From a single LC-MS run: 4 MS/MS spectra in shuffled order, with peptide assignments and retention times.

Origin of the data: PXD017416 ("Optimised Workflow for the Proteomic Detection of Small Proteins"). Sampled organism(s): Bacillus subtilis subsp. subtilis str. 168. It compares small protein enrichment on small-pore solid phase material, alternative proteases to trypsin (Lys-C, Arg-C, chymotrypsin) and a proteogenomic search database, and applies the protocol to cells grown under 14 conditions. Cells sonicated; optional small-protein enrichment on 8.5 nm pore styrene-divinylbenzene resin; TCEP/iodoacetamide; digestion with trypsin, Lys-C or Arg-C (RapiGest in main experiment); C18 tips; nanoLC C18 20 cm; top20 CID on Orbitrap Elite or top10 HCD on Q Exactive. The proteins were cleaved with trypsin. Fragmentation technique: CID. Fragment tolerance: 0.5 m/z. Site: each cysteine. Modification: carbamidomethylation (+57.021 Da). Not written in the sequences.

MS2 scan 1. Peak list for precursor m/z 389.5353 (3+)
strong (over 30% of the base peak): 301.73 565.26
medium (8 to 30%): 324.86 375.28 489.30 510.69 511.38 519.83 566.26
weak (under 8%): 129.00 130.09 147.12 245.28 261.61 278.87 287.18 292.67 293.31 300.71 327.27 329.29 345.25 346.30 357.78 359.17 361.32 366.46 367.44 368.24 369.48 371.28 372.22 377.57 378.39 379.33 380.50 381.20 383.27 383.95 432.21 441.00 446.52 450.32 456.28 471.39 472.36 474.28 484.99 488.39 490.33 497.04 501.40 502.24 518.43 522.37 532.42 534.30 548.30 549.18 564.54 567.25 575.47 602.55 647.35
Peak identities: 147.12 = y1 +K, 489.30 = y4 +GRE, 301.73 = y5^2 +L, 565.26 = b4, 510.69 = b8^2, 490.33 = y4 13C, 566.26 = b4 13C
Peptide matches: {"(carb)-SRYDLGREK": "probable"}
Retention time: 19.1 min

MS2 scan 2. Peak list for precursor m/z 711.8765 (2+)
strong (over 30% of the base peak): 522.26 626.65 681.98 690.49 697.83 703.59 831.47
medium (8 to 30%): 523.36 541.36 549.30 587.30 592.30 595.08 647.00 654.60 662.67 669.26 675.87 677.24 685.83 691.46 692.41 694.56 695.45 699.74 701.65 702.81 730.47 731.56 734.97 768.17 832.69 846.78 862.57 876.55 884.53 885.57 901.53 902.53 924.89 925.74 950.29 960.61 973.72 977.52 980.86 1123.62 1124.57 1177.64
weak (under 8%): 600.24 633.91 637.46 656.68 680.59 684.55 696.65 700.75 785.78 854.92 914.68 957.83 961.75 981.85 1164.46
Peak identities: 522.26 = y4, 831.47 = y7 +PLV, 960.61 = y8 +E, 1123.62 = y9 +Y, 626.65 = y10^2 +K, 592.30 = b4, 901.53 = b7 +PLV, 884.53 = b7-NH3, 702.81 = prec-H2O^2, 523.36 = y4 13C, 902.53 = b7 13C, 961.75 = y8 13C, 1124.57 = y9 13C
Peptide matches: {"(carb)-QKYEPLVPMFK": "probable"}
Retention time: 96.2 min

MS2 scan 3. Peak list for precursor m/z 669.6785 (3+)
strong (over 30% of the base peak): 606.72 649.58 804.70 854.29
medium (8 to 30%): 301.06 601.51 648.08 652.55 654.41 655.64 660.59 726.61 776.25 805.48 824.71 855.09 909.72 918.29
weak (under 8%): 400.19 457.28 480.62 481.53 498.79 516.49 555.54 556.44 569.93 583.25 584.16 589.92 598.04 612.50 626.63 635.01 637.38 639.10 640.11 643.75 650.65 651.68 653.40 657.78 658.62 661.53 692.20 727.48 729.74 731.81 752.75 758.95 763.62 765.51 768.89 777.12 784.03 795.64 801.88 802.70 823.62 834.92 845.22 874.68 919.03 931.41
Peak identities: 601.51 = y11^2, 726.61 = y13^2 +IH, 776.25 = y14^2 +V, 804.70 = y15^2 +G, 854.29 = y16^2 +V, 918.29 = y17^2 +Q, 301.06 = b2 +(carb)-EQ, 400.19 = b3 +V, 457.28 = b4 +G
Peptide matches: {"(carb)-EQVGVIHGIAHCIAFANK": "probable"}
Retention time: 94.2 min

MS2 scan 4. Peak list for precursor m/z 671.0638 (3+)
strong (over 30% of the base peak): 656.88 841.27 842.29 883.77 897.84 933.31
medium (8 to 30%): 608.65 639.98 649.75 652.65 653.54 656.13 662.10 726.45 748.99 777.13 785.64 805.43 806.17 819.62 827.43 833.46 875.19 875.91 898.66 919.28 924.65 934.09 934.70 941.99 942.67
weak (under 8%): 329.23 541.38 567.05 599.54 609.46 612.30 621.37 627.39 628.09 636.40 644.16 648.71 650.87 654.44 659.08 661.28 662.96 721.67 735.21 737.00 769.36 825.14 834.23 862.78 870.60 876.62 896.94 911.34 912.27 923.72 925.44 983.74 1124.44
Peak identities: 649.75 = y13^2, 735.21 = y16^2 +GGG, 785.64 = y17^2 +T, 329.23 = b3 +(carb)-TAL, 870.60 = b9, 627.39 = b13^2, 748.99 = b16^2 +ATA, 805.43 = b17^2 +L, 841.27 = b18^2 +A, 897.84 = b19^2 +L, 933.31 = b20^2 +A
Peptide matches: {"(carb)-TALITGGGRGIGRATALALAK": "probable"}
Retention time: 86.9 min